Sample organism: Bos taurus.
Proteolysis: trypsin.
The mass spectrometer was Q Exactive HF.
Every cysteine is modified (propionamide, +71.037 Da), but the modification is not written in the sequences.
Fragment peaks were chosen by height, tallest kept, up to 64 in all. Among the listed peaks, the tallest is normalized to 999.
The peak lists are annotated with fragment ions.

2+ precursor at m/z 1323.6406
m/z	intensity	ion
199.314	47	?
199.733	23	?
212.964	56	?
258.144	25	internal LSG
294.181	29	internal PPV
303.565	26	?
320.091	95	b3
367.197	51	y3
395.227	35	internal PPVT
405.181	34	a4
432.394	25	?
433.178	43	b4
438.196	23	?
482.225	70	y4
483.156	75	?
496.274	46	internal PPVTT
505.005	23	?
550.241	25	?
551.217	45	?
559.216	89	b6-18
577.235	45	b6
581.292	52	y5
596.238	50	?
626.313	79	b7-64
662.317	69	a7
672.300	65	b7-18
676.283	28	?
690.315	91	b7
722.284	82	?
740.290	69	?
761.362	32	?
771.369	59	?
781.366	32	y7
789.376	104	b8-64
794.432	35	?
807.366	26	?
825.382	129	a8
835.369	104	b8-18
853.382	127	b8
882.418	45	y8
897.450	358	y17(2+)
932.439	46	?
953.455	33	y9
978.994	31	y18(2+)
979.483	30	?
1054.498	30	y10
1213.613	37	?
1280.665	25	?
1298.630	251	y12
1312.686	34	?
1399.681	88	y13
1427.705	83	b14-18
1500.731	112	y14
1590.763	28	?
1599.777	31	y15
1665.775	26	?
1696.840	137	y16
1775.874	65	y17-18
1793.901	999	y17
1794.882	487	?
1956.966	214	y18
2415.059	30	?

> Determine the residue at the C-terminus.
Lysine, i.e. K.

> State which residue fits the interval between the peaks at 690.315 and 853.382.
The separation is 163.067, consistent with tyrosine (Y) at residue mass 163.063.

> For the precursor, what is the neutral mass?
Taking the proton mass 1.00728 off the m/z and then multiplying by 2 gives 2645.267 Da.

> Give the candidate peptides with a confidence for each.
GM(ox)DLSGIYPPVTTPFTATAEVDYGK - near certain, 99%

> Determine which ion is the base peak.
m/z 1793.901, ion y17, the last 17 residues (PPVTTPFTATAEVDYGK), charge 1+.

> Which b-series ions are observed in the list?
b3, b4, b6, b7 and b8.

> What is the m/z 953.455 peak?
At m/z 953.455: y9, corresponding to the last 9 residues (ATAEVDYGK), charge 1+.